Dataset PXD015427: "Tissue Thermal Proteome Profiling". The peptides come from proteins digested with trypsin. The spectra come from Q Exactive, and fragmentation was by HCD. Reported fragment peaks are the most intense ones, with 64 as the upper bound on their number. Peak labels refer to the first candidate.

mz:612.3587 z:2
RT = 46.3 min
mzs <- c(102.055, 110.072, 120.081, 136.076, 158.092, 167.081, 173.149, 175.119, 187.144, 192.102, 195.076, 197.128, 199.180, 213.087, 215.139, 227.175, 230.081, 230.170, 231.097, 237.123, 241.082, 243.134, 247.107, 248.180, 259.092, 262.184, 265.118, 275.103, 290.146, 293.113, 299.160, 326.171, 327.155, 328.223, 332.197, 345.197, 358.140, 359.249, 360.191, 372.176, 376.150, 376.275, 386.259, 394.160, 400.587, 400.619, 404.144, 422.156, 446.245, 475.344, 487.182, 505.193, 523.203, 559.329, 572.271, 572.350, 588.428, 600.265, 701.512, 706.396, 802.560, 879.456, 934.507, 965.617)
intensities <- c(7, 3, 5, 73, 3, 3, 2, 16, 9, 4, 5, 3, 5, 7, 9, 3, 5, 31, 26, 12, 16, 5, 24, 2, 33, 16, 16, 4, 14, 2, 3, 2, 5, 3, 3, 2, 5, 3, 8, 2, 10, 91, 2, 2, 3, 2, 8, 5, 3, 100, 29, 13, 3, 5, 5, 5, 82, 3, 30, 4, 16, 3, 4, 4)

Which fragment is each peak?
102.055: a1; 136.076: immonium Y; 187.144: internal-TL-CO; 197.128: internal-TL-H2O; 199.180: internal-LL-CO; 215.139: internal-TL; 227.175: internal-LL; 230.170: intact tag; 231.097: a2; 237.123: internal-YT-CO; 241.082: b2-H2O; 247.107: internal-YT-H2O; 259.092: b2; 265.118: internal-YT; 275.103: internal-EY-H2O; 293.113: internal-EY; 328.223: internal-TLL; 359.249: y1-NH3; 376.275: y1; 394.160: a3; 404.144: b3-H2O; 422.156: b3; 475.344: y2; 505.193: b4-H2O; 523.203: b4; 588.428: y3; 701.512: y4; 802.560: y5; 965.617: y6

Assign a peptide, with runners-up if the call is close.
1. EEYTLLVK[TMT6plex] (prob. 99%)

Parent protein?
Mitogen-activated protein kinase kinase kinase kinase (Map4k1, D3Z8I4), residues 488 to 495 (shared; other genes: 1).

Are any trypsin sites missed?
No missed sites.

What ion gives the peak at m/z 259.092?
The peak at m/z 259.092 is assigned to b2, which represents the first 2 residues (EE), charge 1+.

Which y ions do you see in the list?
y1, y2, y3, y4, y5 and y6.